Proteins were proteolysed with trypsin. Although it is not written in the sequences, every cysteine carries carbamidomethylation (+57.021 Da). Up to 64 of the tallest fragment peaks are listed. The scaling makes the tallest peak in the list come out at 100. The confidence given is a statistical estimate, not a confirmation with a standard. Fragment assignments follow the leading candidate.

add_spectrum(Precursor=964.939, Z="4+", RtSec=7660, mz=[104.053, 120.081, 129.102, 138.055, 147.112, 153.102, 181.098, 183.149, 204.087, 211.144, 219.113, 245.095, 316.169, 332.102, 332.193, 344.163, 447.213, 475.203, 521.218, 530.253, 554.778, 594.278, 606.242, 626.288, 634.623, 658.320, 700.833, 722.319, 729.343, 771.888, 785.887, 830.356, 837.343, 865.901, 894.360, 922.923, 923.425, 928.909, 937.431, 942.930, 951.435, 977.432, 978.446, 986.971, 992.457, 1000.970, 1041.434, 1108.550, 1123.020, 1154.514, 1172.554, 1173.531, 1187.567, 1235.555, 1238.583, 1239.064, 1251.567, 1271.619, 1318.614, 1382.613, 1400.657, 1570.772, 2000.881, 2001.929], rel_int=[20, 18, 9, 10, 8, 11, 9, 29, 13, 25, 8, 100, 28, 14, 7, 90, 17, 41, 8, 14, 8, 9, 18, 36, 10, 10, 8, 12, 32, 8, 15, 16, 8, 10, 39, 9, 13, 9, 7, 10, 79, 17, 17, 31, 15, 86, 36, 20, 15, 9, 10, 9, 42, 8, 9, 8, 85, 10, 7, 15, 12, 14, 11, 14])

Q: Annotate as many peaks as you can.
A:
147.112,y1 +K
447.213,y4 +DNA
722.319,y6 +QM(+15.99)
837.343,y7 +D
894.360,y8 +G
1041.434,y9 +F
521.218,y9++
1154.514,y10 +L
1251.567,y11 +P
626.288,y11++
1382.613,y12 +M
928.909,y16++
978.446,y17++ +V
219.113,b2 +AF
332.193,b3 +I
1108.550,b11
554.778,b11++
1271.619,b12 +Y
1400.657,b13 +E
700.833,b13++
729.343,b14++ +G
1570.772,b15 +I
785.887,b15++
865.901,b16++ +C
922.923,b17++ +N
951.435,b18++ +G
634.623,b18+++
1000.970,b19++ +V
1123.020,b21++ +PM(+15.99)
1172.554,b22++ +V
129.102,y1-H2O
658.320,y6-CH4SO
977.432,y9-CH4SO
1187.567,y11-CH4SO
1318.614,y12-CH4SO
942.930,b18-NH3++
992.457,b19-NH3++
183.149,PL-CO internal
211.144,PL internal
245.095,PM(+15.99) internal
332.102,CNG internal
344.163,VPM(+15.99) internal
475.203,PM(+15.99)VM internal
606.242,PM(+15.99)VMM internal
104.053,immonium M
120.081,immonium F
923.425,b17++ 13C

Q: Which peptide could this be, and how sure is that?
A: AFITHSGSHGIYEGICNGVPM(+15.99)VMMPLFGDQM(+15.99)DNAK
Confidence in the match: probable
Alternative assignments: n/a